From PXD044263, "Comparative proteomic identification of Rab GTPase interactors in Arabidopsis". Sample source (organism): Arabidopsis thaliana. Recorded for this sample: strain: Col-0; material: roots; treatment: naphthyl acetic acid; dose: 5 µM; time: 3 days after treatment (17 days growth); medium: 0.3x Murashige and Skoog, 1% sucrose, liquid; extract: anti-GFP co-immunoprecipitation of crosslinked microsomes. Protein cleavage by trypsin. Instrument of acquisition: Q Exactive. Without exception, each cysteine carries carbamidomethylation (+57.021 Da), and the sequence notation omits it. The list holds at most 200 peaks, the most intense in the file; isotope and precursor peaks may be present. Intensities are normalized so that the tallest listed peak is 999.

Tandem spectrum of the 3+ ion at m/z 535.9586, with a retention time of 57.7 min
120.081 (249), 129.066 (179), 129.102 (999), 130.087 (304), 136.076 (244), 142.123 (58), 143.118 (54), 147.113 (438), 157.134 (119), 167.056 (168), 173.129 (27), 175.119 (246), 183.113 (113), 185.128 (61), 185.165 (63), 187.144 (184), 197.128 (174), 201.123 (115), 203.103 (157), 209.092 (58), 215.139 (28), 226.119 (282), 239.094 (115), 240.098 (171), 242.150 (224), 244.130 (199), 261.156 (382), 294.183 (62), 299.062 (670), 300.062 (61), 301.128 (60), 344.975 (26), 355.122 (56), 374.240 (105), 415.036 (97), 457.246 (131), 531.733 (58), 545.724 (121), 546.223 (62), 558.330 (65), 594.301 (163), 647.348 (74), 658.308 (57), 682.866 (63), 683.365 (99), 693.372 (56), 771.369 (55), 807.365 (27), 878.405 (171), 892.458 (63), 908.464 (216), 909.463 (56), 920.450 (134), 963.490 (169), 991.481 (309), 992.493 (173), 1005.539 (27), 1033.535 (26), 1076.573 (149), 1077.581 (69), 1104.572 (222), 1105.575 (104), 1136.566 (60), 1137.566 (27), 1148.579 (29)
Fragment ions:
b(2): 129.066
y(1)-H2O: 129.102
y(1)-NH3: 130.087
immonium Y: 136.076
y(1): 147.113
b(3): 242.150
y(2)-NH3: 244.130
y(2): 261.156
y(3): 374.240
y(11)(2+): 647.348
y(12)(2+): 682.866
y(12)(2+) M+1: 683.365
ID: GALATVDRDYGILNK (fairly confident, 90%)
Modified residues: none | Molecular formula: C70H116N20O23 | Theoretical neutral mass: 1604.8522 Da | Matched intensity: 35% | Cleavages seen: 6 of 14 | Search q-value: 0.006